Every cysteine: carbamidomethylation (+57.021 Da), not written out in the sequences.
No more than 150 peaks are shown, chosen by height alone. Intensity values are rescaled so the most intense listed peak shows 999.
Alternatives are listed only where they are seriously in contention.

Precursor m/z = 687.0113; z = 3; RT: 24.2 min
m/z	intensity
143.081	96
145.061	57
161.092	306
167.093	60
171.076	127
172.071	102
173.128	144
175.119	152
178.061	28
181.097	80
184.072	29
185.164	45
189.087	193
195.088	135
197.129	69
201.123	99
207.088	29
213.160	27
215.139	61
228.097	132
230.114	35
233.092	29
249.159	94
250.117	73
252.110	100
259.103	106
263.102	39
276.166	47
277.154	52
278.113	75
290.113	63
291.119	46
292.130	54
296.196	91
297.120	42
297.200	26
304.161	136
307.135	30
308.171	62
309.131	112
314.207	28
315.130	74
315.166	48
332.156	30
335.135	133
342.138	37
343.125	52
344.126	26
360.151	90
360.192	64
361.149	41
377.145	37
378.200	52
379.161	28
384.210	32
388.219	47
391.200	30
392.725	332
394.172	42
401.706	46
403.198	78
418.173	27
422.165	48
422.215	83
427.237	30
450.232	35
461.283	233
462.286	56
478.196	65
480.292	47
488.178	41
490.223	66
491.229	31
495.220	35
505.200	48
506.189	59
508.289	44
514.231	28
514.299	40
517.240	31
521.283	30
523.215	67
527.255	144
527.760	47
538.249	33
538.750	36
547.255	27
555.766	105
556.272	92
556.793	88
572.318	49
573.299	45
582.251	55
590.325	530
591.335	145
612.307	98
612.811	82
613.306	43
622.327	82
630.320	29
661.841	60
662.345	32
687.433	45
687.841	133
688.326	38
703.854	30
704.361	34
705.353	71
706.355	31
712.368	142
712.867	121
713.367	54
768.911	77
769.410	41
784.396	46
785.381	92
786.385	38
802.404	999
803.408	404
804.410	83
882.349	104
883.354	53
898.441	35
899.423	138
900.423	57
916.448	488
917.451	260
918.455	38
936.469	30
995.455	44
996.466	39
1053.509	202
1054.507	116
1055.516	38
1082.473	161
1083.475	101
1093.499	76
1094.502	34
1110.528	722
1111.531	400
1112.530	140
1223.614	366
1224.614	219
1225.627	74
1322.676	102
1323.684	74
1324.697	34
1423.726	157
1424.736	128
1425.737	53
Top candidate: TSGNYITVIGHNPDEGKTR, 99%
Monoisotopic mass: 2058.0130 Da
Error: -0.5 ppm
Bonds covered: 15 of 18
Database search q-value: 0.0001
Organism: Madurella mycetomatis
Precursor neutral mass: 2058.012 Da
Stretches of unproven order: T1-S2, G3-N4, G16-K17
Identified fragments:
  145.06 internal-SG
  161.09 a2
  167.09 internal-GH-CO
  171.08 b2-H2O
  172.07 internal-GN
  173.13 internal-TV-CO
  175.12 y1
  185.16 internal-VI-CO
  189.09 b2
  195.09 internal-GH
  197.13 internal-IT-H2O
  201.12 internal-TV
  213.16 internal-VI
  215.14 internal-IT
  228.10 b3-H2O
  249.16 internal-YI-CO
  250.12 internal-NY-CO
  252.11 internal-HN
  259.10 internal-SGN
  276.17 y2
  277.15 internal-YI
  278.11 internal-NY
  296.20 internal-ITV-H2O
  297.20 internal-ITV-H2O isotope
  308.17 internal-IGH
  309.13 internal-GHN
  314.21 internal-ITV
  315.17 internal-EGK
  332.16 a4
  335.14 internal-GNY
  342.14 b4-H2O
  343.13 b4-NH3
  344.13 b4-NH3 isotope
  360.15 b4
  360.19 internal-YIT-H2O
  378.20 internal-YIT
  391.20 internal-NYI
  401.71 y7++
  422.17 internal-SGNY
  422.22 internal-IGHN
  461.28 y4
  462.29 y4 isotope
  495.22 a5
  505.20 b5-H2O
  506.19 b5-NH3
  523.22 b5
  527.26 y9++
  527.76 y9++ isotope
  547.26 y10-NH3++
  555.77 y10++
  556.27 y10++ isotope
  572.32 y5-H2O
  573.30 y5-NH3
  590.33 y5
  612.31 y11++
  612.81 y11++ isotope
  661.84 y12++
  662.35 y12++ isotope
  703.85 y13-NH3++
  704.36 y13-NH3++ isotope
  705.35 y6
  706.36 y6 isotope
  712.37 y13++
  712.87 y13++ isotope
  713.37 y13++ 2nd isotope
  768.91 y14++
  769.41 y14++ isotope
  784.40 y7-H2O
  785.38 y7-NH3
  786.39 y7-NH3 isotope
  802.40 y7
  803.41 y7 isotope
  804.41 y7 2nd isotope
  898.44 y8-H2O
  899.42 y8-NH3
  900.42 y8-NH3 isotope
  916.45 y8
  917.45 y8 isotope
  918.46 y8 2nd isotope
  1053.51 y9
  1054.51 y9 isotope
  1055.52 y9 2nd isotope
  1093.50 y10-NH3
  1094.50 y10-NH3 isotope
  1110.53 y10
  1111.53 y10 isotope
  1112.53 y10 2nd isotope
  1223.61 y11
  1224.61 y11 isotope
  1225.63 y11 2nd isotope
  1322.68 y12
  1323.68 y12 isotope
  1324.70 y12 2nd isotope
  1423.73 y13
  1424.74 y13 isotope
  1425.74 y13 2nd isotope

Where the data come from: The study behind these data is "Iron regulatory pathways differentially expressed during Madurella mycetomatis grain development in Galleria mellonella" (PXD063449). The origin of the sample is Madurella mycetomatis. Conditions of this sample: strain: MM55; material: mycelia; treatment: iron limitation; time: 7 days; medium: iron-deplete yeast nitrogen base with glucose and glutamine, pH 6.5; extract: SDS lysate, FASP tryptic digest. Enzyme: trypsin. Measured on Q Exactive (HCD).